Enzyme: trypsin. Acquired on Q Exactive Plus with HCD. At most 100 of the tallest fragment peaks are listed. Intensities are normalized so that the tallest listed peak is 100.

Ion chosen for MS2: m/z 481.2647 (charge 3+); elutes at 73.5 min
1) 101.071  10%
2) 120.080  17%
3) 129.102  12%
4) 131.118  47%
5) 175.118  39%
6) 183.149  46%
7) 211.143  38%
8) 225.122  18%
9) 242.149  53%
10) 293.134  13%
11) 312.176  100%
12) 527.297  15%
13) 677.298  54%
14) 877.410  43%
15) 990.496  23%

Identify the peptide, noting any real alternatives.
LQLPLSLSYDHR (prob. 99%)

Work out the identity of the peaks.
101.071: immonium Q, 175.118: y1, 183.149: internal LP-CO, 211.143: internal LP, 225.122: b2-NH3, 242.149: b2, 312.176: y2, 677.298: y5, 877.410: y7, 990.496: y8

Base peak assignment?
Ion y2 is the peak at m/z 312.176: the last 2 residues (HR), charge 1+.

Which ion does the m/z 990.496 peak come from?
The annotation at m/z 990.496 is y8, which stands for the last 8 residues (LSLSYDHR), charge 1+.

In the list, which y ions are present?
y1, y2, y5, y7 and y8.

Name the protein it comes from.
Acetyltransferase component of pyruvate dehydrogenase complex (VC_2413, Q9KPF5), residues 598 to 609.